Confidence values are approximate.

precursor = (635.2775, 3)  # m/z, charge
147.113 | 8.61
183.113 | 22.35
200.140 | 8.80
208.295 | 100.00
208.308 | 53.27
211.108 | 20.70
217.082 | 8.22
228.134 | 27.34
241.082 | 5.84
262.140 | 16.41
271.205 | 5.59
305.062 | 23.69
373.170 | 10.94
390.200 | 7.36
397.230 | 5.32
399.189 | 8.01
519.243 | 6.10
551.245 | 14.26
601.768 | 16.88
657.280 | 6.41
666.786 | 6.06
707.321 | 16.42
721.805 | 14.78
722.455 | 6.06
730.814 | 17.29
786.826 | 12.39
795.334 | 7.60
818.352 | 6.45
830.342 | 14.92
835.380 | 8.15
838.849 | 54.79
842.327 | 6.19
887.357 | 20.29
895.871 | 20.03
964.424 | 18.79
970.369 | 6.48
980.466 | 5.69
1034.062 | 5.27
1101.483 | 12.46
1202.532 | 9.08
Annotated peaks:
147.113	y1
200.140	a2
211.108	b2-NH3
217.082	internal SE
228.134	b2
262.140	y2
373.170	y3-NH3
390.200	y3
519.243	y4
551.245	y9++
601.768	y10++
657.280	y11-H2O++
707.321	y6
721.805	y12-H2O++
730.814	y12++
786.826	y13-NH3++
795.334	y13++
818.352	y7-NH3
830.342	y14-NH3++
835.380	y7
838.849	y14++
887.357	y15-NH3++
895.871	y15++
964.424	y8
1101.483	y9
1202.532	y10
Ranked matches:
* LNSEEETHEQSTEQDK | confident
Mods: none
Chemical formula: C75H118N22O36
Precursor mass error: +1.4 ppm
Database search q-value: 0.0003
Specificity: one end was not made by the enzyme
Order not fixed by the main ion series: S11-T12

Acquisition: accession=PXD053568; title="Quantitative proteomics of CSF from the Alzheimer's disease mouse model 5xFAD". Material from Mus musculus was analysed. 5 µL CSF digested with LysC/trypsin in ammonium bicarbonate with deoxycholate, reduced and alkylated, STAGE-tip C18 desalting; EASY-nLC 1000, 120 min gradient, Q Exactive HF, DDA and DIA; label-free quantification. Sample conditions: material: cerebrospinal fluid. The sample was digested using trypsin. Peptides were fragmented with HCD and the spectra were recorded on Q Exactive HF.